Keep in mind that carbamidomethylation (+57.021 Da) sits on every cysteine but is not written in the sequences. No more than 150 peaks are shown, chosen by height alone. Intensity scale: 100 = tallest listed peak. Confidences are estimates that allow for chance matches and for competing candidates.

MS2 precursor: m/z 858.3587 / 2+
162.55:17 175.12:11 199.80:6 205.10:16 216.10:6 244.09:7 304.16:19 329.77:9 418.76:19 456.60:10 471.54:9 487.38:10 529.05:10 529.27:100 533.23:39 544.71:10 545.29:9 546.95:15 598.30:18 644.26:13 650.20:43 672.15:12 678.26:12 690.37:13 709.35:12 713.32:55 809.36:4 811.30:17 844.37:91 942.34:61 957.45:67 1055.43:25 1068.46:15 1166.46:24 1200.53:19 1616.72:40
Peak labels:
- 529.27: y4
- 844.37: y7-98
- 957.45: y8-98
- 942.34: y7
- 713.32: y6-98
- 533.23: b5
- 1055.43: y8
- 1166.46: y9-17
- 1200.53: y10-98
- 304.16: b3
- 598.30: y5-98
- 811.30: y6
- 205.10: b2
- 644.26: b6-17
- 678.26: y5-18
- 175.12: y1
- 244.09: internal-DQ
- 216.10: internal-DQ-28
- 809.36: p-98(2+)
Peptide call: FGVNDQLMDS[Phospho]PQER
How sure: near certain
Other candidates: none
Share of listed intensity explained: 70%
Cleavages seen: 8 of 13
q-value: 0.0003
Measured neutral mass: 1714.703 Da
Stretches of unproven order: F1-G2, N4-D5, D9-S10, P11-E13

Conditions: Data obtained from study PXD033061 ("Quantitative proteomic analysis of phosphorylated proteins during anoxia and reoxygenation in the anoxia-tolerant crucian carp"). Species sampled: Carassius carassius. Experimental condition: material: brain; extract: phosphopeptides (TiO2 enrichment). enzyme=trypsin. Source instrument: Q Exactive.